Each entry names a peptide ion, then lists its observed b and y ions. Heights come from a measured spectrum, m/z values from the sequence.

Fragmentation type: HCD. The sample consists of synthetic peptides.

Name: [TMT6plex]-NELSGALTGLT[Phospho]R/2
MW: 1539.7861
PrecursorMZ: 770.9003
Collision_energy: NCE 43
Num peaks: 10
175.119 64 y1
344.213 69 b1
473.256 100 b2
586.340 43 b3
673.372 27 b4
730.393 68 b5
801.430 82 b6
914.514 22 b7
1015.562 7 b8
1072.584 11 b9

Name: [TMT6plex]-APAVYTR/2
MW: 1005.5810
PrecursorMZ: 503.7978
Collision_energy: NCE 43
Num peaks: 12
175.119 98 y1
276.167 16 y2
301.207 97 b1
353.698 3 y6(2+)
398.260 9 b2
439.230 12 y3
469.297 100 b3
538.298 10 y4
568.366 91 b4
609.336 10 y5
706.388 62 y6
731.429 16 b5

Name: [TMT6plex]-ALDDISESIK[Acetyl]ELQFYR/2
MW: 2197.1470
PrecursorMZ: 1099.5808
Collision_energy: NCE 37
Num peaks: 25
175.119 27 y1
301.207 56 b1
338.182 7 y2
414.291 20 b2
485.251 9 y3
529.318 52 b3
613.309 8 y4
644.345 100 b4
726.393 30 y5
757.429 20 b5
844.461 12 b6
855.436 7 y6
973.504 15 b7
1025.542 9 y7
1060.536 20 b8
1138.625 5 y8
1173.620 10 b9
1225.658 16 y9
1343.726 4 b10
1354.700 4 y10
1441.732 15 y11
1472.768 4 b11
1554.816 17 y12
1669.843 8 y13
1784.870 2 y14

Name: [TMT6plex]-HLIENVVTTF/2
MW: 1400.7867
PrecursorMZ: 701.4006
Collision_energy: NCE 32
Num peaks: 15
166.086 5 y1
267.134 14 y2
367.229 5 b1
368.182 3 y3
418.745 100 b5(2+)
468.279 61 b6(2+)
480.313 11 b2
517.813 3 b7(2+)
568.337 5 b8(2+)
593.397 15 b3
722.440 13 b4
836.483 40 b5
935.551 43 b6
1034.620 27 b7
1135.667 4 b8

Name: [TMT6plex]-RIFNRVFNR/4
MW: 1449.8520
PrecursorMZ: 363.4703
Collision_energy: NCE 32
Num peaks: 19
175.119 48 y1
193.639 22 b1(2+)
218.619 3 y3(2+)
250.181 5 b2(2+)
289.162 33 y2
306.194 28 b5(3+)
323.716 14 b3(2+)
346.204 15 y5(2+)
380.737 26 b4(2+)
386.271 4 b1
388.240 4 b7(3+)
403.225 37 y6(2+)
426.254 23 b8(3+)
436.230 100 y3
476.759 74 y7(2+)
533.301 29 y8(2+)
535.299 46 y4
581.856 4 b7(2+)
760.467 11 b4

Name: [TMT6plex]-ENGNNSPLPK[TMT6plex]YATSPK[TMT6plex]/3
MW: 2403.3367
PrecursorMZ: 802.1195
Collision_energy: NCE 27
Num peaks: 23
359.213 34 b1
376.276 84 y1
473.256 13 b2
473.328 75 y2
530.277 11 b3
560.361 23 y3
644.320 16 b4
661.408 26 y4
675.413 100 y8(2+)
732.445 34 y5
755.425 31 b10(2+)
758.363 31 b5
780.482 34 y10(2+)
823.998 20 y11(2+)
836.957 21 b11(2+)
845.395 36 b6
872.475 15 b12(2+)
895.509 28 y6
922.999 18 b13(2+)
966.515 18 b14(2+)
1023.573 11 y15(2+)
1055.532 51 b8
1349.819 25 y8

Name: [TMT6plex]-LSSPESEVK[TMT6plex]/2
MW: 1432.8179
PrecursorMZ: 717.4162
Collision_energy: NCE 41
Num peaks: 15
343.254 87 b1
376.276 100 y1
430.286 88 b2
475.344 62 y2
517.318 64 b3
604.387 19 y3
691.419 47 y4
743.414 33 b5
820.461 11 y5
830.446 23 b6
917.514 69 y6
959.488 44 b7
1004.546 17 y7
1058.557 12 b8
1091.578 32 y8

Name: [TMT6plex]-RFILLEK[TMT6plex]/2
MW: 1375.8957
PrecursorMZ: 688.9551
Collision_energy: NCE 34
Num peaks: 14
376.276 100 y1
380.258 2 b4(2+)
386.271 78 b1
501.321 3 b6(2+)
505.318 49 y2
533.340 18 b2
618.402 56 y3
646.424 16 b3
731.486 57 y4
759.508 22 b4
844.570 43 y5
872.592 21 b5
991.639 71 y6
1001.635 59 b6

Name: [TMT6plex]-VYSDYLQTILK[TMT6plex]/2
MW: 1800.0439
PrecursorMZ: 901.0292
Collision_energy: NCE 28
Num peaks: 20
329.239 85 b1
376.276 93 y1
489.360 69 y2
492.302 36 b2
579.334 16 b3
602.444 27 y3
694.361 100 b4
703.492 33 y4
831.550 37 y5
857.424 25 b5
944.634 23 y6
970.508 29 b6
1098.567 21 b7
1107.698 56 y7
1199.615 10 b8
1222.724 7 y8
1309.756 16 y9
1312.699 15 b9
1425.783 17 b10
1472.820 23 y10

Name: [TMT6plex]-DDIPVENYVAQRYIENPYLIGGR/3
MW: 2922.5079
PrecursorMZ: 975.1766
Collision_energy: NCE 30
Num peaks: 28
175.119 16 y1
345.197 20 b1
460.224 100 b2
573.308 50 b3
769.429 11 b5
775.446 24 y7
789.923 11 y13(2+)
815.425 16 b12(2+)
889.489 38 y8
898.472 25 b6
956.507 71 y16(2+)
1012.515 16 b7
1013.529 51 y17(2+)
1018.020 55 b15(2+)
1018.532 51 y9
1075.042 37 b16(2+)
1127.584 11 y19(2+)
1131.616 14 y10
1175.578 10 b8
1176.111 97 y20(2+)
1205.100 20 b18(2+)
1232.653 94 y21(2+)
1261.642 19 b19(2+)
1274.647 20 b9
1290.166 40 y22(2+)
1294.679 23 y11
1318.184 12 b20(2+)
1375.205 22 b22(2+)

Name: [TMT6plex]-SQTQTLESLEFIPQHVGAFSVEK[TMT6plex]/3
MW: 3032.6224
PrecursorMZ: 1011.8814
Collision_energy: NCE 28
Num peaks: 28
376.276 12 y1
505.318 8 y2
601.840 23 y9(2+)
604.387 4 y3
674.367 19 b4
691.419 12 y4
714.396 100 y11(2+)
770.938 8 y12(2+)
775.415 4 b5
838.487 8 y5
844.472 4 y13(2+)
888.499 8 b6
909.524 4 y6
966.546 46 y7
985.015 15 b15(2+)
1017.541 15 b7
1034.549 27 b16(2+)
1065.614 23 y8
1098.578 4 b18(2+)
1104.573 8 b8
1172.113 4 b19(2+)
1202.673 8 y9
1217.657 4 b9
1346.700 15 b10
1427.784 46 y11
1493.769 12 b11
1540.869 4 y12
1606.853 23 b12

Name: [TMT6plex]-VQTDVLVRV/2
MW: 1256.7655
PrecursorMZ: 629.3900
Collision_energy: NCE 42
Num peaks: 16
118.086 1 y1
274.187 13 y2
329.239 35 b1
373.256 6 y3
457.297 19 b2
486.340 48 y4
558.345 9 b3
570.851 7 b8(2+)
585.408 58 y5
673.372 100 b4
700.435 5 y6
772.440 52 b5
801.483 6 y7
885.524 30 b6
929.541 18 y8
984.593 7 b7